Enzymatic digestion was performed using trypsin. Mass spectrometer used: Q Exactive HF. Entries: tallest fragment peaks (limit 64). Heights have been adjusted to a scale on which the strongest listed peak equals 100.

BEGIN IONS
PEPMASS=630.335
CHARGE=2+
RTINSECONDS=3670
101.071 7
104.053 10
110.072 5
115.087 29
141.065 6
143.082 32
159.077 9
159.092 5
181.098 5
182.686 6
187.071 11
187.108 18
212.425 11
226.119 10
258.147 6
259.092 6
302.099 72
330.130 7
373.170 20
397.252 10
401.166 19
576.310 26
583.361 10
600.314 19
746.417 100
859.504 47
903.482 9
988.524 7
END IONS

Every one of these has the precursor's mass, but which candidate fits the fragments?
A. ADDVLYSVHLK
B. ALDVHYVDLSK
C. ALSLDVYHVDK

A - ADDVLYSVHLK. b and y ion matches: 7 for A, 0 for B and 1 for C.

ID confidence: confident
Fragment ions: 746.42 = y6, 302.10 = b3, 859.50 = y7, 373.17 = a4, 401.17 = b4, 187.11 = int. SV, 187.07 = b2, 397.25 = y3, 583.36 = y5, 159.08 = a2, 330.13 = int. DDV, 110.07 = immonium H